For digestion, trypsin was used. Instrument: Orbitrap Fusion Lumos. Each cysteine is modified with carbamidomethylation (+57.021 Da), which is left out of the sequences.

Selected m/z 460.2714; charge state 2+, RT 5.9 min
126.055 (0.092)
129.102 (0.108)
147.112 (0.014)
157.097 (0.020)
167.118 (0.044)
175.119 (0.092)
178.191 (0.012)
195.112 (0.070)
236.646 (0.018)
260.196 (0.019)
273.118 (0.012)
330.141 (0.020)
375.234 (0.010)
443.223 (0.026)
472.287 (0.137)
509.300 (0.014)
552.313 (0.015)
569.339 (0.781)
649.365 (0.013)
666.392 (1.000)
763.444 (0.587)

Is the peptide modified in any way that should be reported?
Negative.

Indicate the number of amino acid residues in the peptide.
9 residues.

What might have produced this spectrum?
GVPPPPTVR (0.99)

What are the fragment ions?
129.102 = a2, 157.097 = b2, 167.118 = internal PP-28, 175.119 = y1, 195.112 = internal PP, 236.646 = y4^2+, 375.234 = y3, 472.287 = y4, 552.313 = y5-17, 569.339 = y5, 649.365 = y6-17, 666.392 = y6, 763.444 = y7

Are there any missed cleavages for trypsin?
The peptide contains none.

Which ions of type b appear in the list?
b2.

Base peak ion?
The peak at m/z 666.392 is assigned to y6, which represents the last 6 residues (PPPTVR), charge 1+.

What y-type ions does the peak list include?
y1, y3, y4, y5, y6 and y7.